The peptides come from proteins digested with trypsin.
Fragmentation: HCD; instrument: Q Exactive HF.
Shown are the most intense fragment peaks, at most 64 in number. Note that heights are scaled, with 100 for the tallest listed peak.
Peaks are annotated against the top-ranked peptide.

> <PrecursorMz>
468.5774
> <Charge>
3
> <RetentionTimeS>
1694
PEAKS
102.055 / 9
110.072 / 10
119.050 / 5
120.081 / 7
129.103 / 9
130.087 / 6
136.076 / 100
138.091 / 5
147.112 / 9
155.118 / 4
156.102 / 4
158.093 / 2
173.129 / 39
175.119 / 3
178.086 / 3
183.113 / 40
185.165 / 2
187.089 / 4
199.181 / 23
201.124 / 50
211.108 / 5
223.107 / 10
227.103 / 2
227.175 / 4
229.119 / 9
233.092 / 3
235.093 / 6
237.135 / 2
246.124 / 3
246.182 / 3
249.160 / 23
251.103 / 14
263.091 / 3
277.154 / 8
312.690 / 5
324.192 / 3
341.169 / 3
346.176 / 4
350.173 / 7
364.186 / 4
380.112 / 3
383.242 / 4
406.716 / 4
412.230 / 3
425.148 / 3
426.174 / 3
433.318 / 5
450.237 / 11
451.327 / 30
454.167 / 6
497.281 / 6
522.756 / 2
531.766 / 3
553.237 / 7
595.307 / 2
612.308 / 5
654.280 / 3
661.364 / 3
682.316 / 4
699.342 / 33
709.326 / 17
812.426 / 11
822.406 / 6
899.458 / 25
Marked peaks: 136.076 is immonium Y | 201.124 is a(2) | 699.342 is y(6) | 899.458 is y(8) | 249.160 is internal LY-CO | 251.103 is internal YS | 812.426 is y(7) | 450.237 is y(8) 2+ | 223.107 is internal YS-CO | 110.072 is immonium H | 129.103 is y(1)-H2O | 147.112 is y(1) | 102.055 is a(1) | 229.119 is b(2) | 277.154 is internal LY | 350.173 is y(6) 2+ | 454.167 is internal SDNH | 497.281 is y(4) | 130.087 is y(1)-NH3 | 612.308 is y(5) | 211.108 is b(2)-H2O | 383.242 is y(3) | 682.316 is y(6)-NH3 | 364.186 is internal LYS | 406.716 is y(7) 2+ | 346.176 is internal LYS-H2O | 233.092 is internal YS-H2O | 324.192 is b(3)-H2O | 246.182 is y(2) | 531.766 is y(9) 2+ | 341.169 is y(6)-H2O 2+ | 237.135 is internal HV | 522.756 is y(9)-H2O 2+
Sequence: EVLYSLSDNHVK (prob. 0.99)
Precursor mass error: +0.8 ppm; Explained intensity: 62%